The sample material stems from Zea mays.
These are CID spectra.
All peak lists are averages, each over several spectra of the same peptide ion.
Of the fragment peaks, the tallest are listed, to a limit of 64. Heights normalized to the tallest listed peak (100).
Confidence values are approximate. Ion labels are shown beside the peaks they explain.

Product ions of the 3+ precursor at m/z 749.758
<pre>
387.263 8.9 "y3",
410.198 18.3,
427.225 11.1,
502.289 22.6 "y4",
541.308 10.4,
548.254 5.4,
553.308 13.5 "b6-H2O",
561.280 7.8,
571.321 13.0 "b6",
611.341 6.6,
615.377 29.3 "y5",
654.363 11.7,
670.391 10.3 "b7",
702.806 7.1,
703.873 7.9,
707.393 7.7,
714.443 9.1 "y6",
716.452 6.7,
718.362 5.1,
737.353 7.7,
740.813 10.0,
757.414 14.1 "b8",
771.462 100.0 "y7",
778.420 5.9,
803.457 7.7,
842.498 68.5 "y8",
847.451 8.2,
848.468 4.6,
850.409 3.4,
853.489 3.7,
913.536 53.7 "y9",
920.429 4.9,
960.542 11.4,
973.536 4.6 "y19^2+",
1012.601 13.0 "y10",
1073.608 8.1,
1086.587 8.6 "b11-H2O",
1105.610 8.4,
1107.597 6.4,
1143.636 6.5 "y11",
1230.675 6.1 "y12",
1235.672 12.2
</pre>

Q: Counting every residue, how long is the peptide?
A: Length: 22 residues.

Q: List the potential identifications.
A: {"MGIGLVVSIFSMVAAGVLDIVR": "very strong, 99%"}

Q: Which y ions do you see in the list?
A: y3, y4, y5, y6, y7, y8, y9, y10, y11, y12 and y19.